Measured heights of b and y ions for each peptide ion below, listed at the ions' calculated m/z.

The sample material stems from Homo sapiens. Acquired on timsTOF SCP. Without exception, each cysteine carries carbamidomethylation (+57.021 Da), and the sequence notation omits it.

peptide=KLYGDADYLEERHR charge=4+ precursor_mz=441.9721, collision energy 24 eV
234.643:452 [y3^2]  299.164:754 [y4^2]  312.178:182 [y2]  363.686:913 [y5^2]  405.250:492 [b3]
420.228:778 [y6^2]  468.279:762 [y3]  501.759:746 [y7^2]  559.273:603 [y8^2]  577.298:1000 [b5]
594.791:714 [y9^2]  597.322:460 [y4]  648.335:389 [b6]  726.364:143 [y5]  763.362:357 [b7]

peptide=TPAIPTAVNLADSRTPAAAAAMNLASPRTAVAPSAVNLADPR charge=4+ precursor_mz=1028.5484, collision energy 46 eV
270.145:579 [b3]  272.172:1000 [y2]  383.229:572 [b4]  571.320:250 [y5]  652.366:454 [b7]
751.435:296 [b8]  769.426:447 [y15^2]  838.952:224 [b17^2]  861.468:276 [y17^2]  942.500:322 [y9]
1160.110:454 [b24^2]

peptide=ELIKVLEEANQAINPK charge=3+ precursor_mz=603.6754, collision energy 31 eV
243.134:208 [b2]  244.166:581 [y2]  335.698:299 [y6^2]  356.218:275 [b3]  358.208:1000 [y3]
392.719:401 [y7^2]  428.238:352 [y8^2]  471.293:630 [y4]  477.779:260 [b8^2]  484.313:123 [b4]
513.297:176 [b9^2]  542.330:799 [y5]  570.319:292 [b10^2]  583.381:299 [b5]  634.348:99 [b11^2]
669.867:35 [b12^2]  670.388:313 [y6]  696.465:127 [b6]  727.404:109 [y13^2]  784.431:458 [y7]
825.508:63 [b7]  855.468:169 [y8]  954.551:109 [b8]  1025.588:190 [b9]  1113.553:35 [y10]
1139.631:123 [b10]

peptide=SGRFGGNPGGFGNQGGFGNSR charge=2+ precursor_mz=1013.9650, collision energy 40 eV
262.151:609 [y2]  676.316:1000 [b7]  822.385:554 [y8]  830.390:250 [b9]  993.450:337 [y10]